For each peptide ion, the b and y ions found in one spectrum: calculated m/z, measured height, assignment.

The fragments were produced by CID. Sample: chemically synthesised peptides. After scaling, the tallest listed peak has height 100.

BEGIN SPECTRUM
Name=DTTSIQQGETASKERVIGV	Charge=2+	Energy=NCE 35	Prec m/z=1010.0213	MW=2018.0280
# m/z, Relative intensity, Ion
952.508, 100, y18++
922.971, 67, b17++
1245.680, 47, y12+
866.429, 42, b16++
1059.616, 34, y10+
816.895, 32, b15++
887.531, 32, y8+
960.427, 27, b9+
851.460, 24, y16++
901.984, 24, y17++
1501.797, 23, y14+
1373.738, 22, y13+
672.404, 21, y6+
807.944, 19, y15++
958.568, 19, y9+
951.482, 18, b18++
543.361, 17, y5+
800.499, 16, y7+
751.402, 11, y14++
1188.658, 9, y11+
387.260, 8, y4+
1061.475, 8, b10+
1476.681, 7, b14+
774.363, 6, b7+
1132.512, 5, b11+
646.304, 5, b6+
518.246, 4, b5+
831.384, 4, b8+
1219.544, 3, b12+
1614.881, 3, y15+
687.373, 3, y13++
623.344, 2, y12++
405.162, 2, b4+
674.323, 2, b13++
1701.913, 1, y16+
1347.639, 1, b13+
530.311, 1, y10++
1731.851, 1, b16+
1632.782, 1, b15+
318.130, 1, b3+
1802.961, 1, y17+
288.192, 1, y3+
END SPECTRUM

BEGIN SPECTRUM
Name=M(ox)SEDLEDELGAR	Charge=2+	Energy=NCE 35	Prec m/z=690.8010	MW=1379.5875
# m/z, Relative intensity, Ion
789.374, 100, y7+
660.331, 77, y6+
1017.485, 63, y9+
303.178, 42, y3+
902.458, 39, y8+
416.262, 31, y4+
1146.527, 27, y10+
545.304, 27, y5+
592.228, 21, b5+
479.144, 21, b4+
1078.424, 20, b9+
364.117, 17, b3+
721.271, 15, b6+
235.075, 14, b2+
836.298, 13, b7+
965.340, 11, b8+
1206.483, 8, b11+
246.156, 7, y2+
1233.559, 6, y11+
1135.446, 5, b10+
451.733, 1, y8++
509.246, 1, y9++
617.283, 1, y11++
395.190, 1, y7++
330.669, 1, y6++
END SPECTRUM

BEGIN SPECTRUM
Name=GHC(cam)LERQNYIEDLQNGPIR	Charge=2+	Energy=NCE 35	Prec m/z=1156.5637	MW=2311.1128
# m/z, Relative intensity, Ion
797.463, 100, y7+
1515.665, 93, b12+
858.445, 21, y14++
912.490, 18, y8+
1400.638, 17, b11+
780.394, 8, y13++
1317.680, 5, y11+
753.346, 5, b6+
1431.723, 5, y12+
1041.532, 5, y9+
995.448, 5, b8+
1271.595, 5, b10+
1559.781, 4, y13+
1059.523, 3, y17++
442.277, 3, y4+
1628.749, 3, b13+
1870.850, 3, b15+
979.508, 3, y16++
684.379, 3, y6+
597.245, 3, b5+
1756.807, 2, b14+
556.320, 2, y5+
881.405, 2, b7+
1069.508, 2, b18++
964.439, 1, b16++
758.336, 1, b12++
935.929, 1, b15++
1927.872, 1, b16+
468.202, 1, b4+
385.256, 1, y3+
579.759, 1, b9++
1715.882, 1, y14+
878.907, 1, b14++
355.118, 1, b3+
1158.511, 1, b9+
814.878, 1, b13++
922.966, 1, y15++
521.270, 1, y9++
700.822, 1, b11++
659.344, 1, y11++
1012.966, 1, b17++
636.301, 1, b10++
1844.925, 1, y15+
1154.616, 1, y10+
END SPECTRUM

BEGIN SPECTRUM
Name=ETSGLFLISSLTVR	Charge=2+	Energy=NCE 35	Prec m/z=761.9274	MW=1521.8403
# m/z, Relative intensity, Ion
662.383, 100, y6+
775.467, 66, y7+
1035.536, 58, b10+
1035.620, 58, y9+
888.551, 47, y8+
575.351, 43, y5+
861.472, 33, b8+
488.235, 26, b5+
488.319, 26, y4+
748.388, 24, b7+
375.151, 22, b4+
375.235, 22, y3+
948.504, 18, b9+
1148.620, 11, b11+
1148.704, 11, y10+
635.304, 11, b6+
274.187, 5, y2+
1205.725, 5, y11+
1292.757, 4, y12+
646.882, 4, y12++
1249.667, 4, b12+
1348.736, 3, b13+
518.313, 2, y9++
697.406, 2, y13++
318.130, 1, b3+
574.856, 1, y10++
603.366, 1, y11++
231.098, 1, b2+
END SPECTRUM

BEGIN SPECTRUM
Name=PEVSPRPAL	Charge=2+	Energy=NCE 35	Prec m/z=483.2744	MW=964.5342
# m/z, Relative intensity, Ion
739.446, 100, y7+
640.378, 61, y6+
227.103, 57, b2+
553.346, 37, y5+
326.171, 23, b3+
868.489, 12, y8+
413.203, 10, b4+
417.727, 9, b8++
666.357, 5, b6+
300.192, 3, y3+
456.293, 2, y4+
277.176, 1, y5++
510.256, 1, b5+
834.447, 1, b8+
382.208, 1, b7++
320.692, 1, y6++
370.227, 1, y7++
333.682, 1, b6++
203.139, 1, y2+
434.748, 1, y8++
END SPECTRUM

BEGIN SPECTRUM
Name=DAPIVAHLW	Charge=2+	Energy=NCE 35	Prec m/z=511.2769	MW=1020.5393
# m/z, Relative intensity, Ion
418.245, 100, y7++
625.346, 15, y5+
526.277, 13, y4+
835.482, 11, y7+
496.277, 7, b5+
817.457, 7, b8+
738.430, 6, y6+
455.240, 5, y3+
397.208, 4, b4+
318.181, 4, y2+
567.314, 3, b6+
205.097, 3, y1+
704.373, 3, b7+
284.124, 2, b3+
187.071, 2, b2+
369.719, 2, y6++
453.763, 1, y8++
409.232, 1, b8++
352.690, 1, b7++
263.642, 1, y4++
906.520, 1, y8+
END SPECTRUM

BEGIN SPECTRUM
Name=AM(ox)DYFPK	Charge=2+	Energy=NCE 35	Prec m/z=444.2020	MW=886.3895
# m/z, Relative intensity, Ion
669.324, 100, y5+
408.683, 24, y6++
244.166, 23, y2+
644.238, 15, b5+
554.297, 14, y4+
219.080, 12, b2+
391.234, 10, y3+
334.107, 10, b3+
497.170, 6, b4+
741.291, 3, b6+
816.360, 3, y6+
147.113, 2, y1+
335.166, 1, y5++
END SPECTRUM

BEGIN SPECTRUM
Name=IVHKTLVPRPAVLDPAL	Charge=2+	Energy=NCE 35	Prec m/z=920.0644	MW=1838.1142
# m/z, Relative intensity, Ion
854.517, 100, b16++
770.472, 59, b14++
1048.615, 58, y10+
791.514, 44, b7+
1361.815, 24, y13+
1147.683, 24, y11+
1539.937, 21, b14+
813.988, 20, y15++
863.522, 16, y16++
692.445, 13, b6+
1260.767, 12, y12+
888.567, 12, b8+
579.361, 12, b5+
1311.826, 10, b12+
478.314, 10, b4+
350.219, 9, b3+
1489.910, 6, y14+
300.192, 6, y3+
656.417, 6, b12++
1044.668, 6, b9+
1424.910, 4, b13+
795.461, 4, y8+
745.459, 4, y14++
818.998, 3, b15++
698.408, 2, y7+
951.562, 2, y9+
1212.758, 2, b11+
627.371, 1, y6+
571.364, 1, b10++
415.219, 1, y4+
606.882, 1, b11++
476.285, 1, y9++
574.345, 1, y11++
528.303, 1, y5+
1141.720, 1, b10+
1708.027, 1, b16+
1626.969, 1, y15+
END SPECTRUM

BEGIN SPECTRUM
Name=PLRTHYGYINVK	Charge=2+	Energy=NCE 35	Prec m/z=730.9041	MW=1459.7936
# m/z, Relative intensity, Ion
608.317, 100, b10++
657.851, 85, b11++
494.754, 26, b8++
605.352, 23, b5+
551.296, 20, b9++
1101.584, 17, b9+
625.836, 17, y10++
768.415, 16, b6+
1215.627, 15, b10+
1314.695, 15, b11+
360.224, 15, y3+
693.393, 14, y6+
473.308, 14, y4+
367.245, 12, b3+
497.261, 11, y8++
856.456, 10, y7+
988.500, 10, b8+
246.181, 8, y2+
636.372, 8, y5+
1094.563, 8, y9+
468.293, 8, b4+
825.437, 7, b7+
993.515, 7, y8+
413.222, 5, b7++
347.200, 5, y6++
1250.664, 4, y10+
211.144, 1, b2+
END SPECTRUM

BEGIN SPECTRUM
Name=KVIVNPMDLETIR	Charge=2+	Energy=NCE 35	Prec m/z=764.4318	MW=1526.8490
# m/z, Relative intensity, Ion
974.498, 100, y8+
1088.541, 60, y9+
1187.609, 33, y10+
631.377, 28, y5+
1300.693, 25, y11+
897.486, 20, b8+
746.404, 19, y6+
440.323, 12, b4+
1399.761, 9, y12+
700.384, 7, y12++
554.366, 6, b5+
877.445, 6, y7+
389.251, 5, y3+
341.255, 5, b3+
518.293, 4, y4+
1139.613, 4, b10+
1353.745, 3, b12+
544.774, 3, y9++
651.419, 3, b6+
487.752, 3, y8++
782.459, 2, b7+
1010.570, 2, b9+
1240.661, 2, b11+
594.308, 1, y10++
288.203, 1, y2+
439.226, 1, y7++
677.376, 1, b12++
620.834, 1, b11++
228.171, 1, b2+
570.310, 1, b10++
326.213, 1, b6++
449.247, 1, b8++
END SPECTRUM

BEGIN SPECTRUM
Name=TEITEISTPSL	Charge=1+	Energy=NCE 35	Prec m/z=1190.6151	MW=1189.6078
# m/z, Relative intensity, Ion
875.436, 100, b8+
687.356, 44, b6+
847.441, 16, y8+
574.272, 12, b5+
1059.520, 11, b10+
774.388, 10, b7+
746.393, 7, y7+
617.350, 7, y6+
344.182, 4, b3+
960.525, 4, y9+
445.229, 4, b4+
417.234, 3, y4+
972.488, 1, b9+
504.266, 1, y5+
END SPECTRUM

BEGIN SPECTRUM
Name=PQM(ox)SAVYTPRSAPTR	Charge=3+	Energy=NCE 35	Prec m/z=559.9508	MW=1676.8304
# m/z, Relative intensity, Ion
726.867, 100, y13++
653.316, 43, b12++
653.349, 43, y12++
524.780, 33, y9++
574.315, 28, y10++
226.119, 18, b2+
790.896, 12, y14++
373.154, 8, b3+
373.219, 8, y3+
531.223, 7, b5+
531.289, 7, y5+
630.292, 3, b6+
752.367, 2, b14++
460.186, 2, b4+
793.355, 2, b7+
175.119, 1, y1+
617.798, 1, b11++
701.843, 1, b13++
687.390, 1, y6+
276.167, 1, y2+
784.442, 1, y7+
894.403, 1, b8+
991.455, 1, b9+
344.198, 1, y6++
885.490, 1, y8+
187.113, 1, y3++
1048.553, 1, y9+
266.148, 1, y5++
1147.556, 1, b10+
1147.622, 1, y10+
1305.626, 1, b12+
1305.691, 1, y12+
1218.659, 1, y11+
1234.589, 1, b11+
END SPECTRUM

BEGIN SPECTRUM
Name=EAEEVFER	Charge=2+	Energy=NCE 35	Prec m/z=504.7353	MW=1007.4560
# m/z, Relative intensity, Ion
451.230, 100, y3+
550.298, 37, y4+
304.162, 21, y2+
679.341, 16, y5+
175.119, 9, y1+
808.384, 7, y6+
404.695, 5, y6++
558.241, 3, b5+
459.172, 3, b4+
340.174, 3, y5++
201.087, 2, b2+
330.130, 2, b3+
705.309, 2, b6+
834.352, 1, b7+
440.214, 1, y7++
879.421, 1, y7+
275.653, 1, y4++
END SPECTRUM

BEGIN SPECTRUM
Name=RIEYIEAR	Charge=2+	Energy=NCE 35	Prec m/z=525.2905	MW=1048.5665
# m/z, Relative intensity, Ion
804.425, 100, b6+
246.156, 63, y2+
651.346, 29, y5+
893.473, 26, y7+
875.462, 25, b7+
399.235, 20, b3+
675.382, 20, b5+
780.389, 15, y6+
175.119, 15, y1+
562.298, 8, b4+
488.283, 3, y4+
270.192, 3, b2+
375.199, 2, y3+
447.240, 1, y7++
390.698, 1, y6++
438.235, 1, b7++
338.195, 1, b5++
END SPECTRUM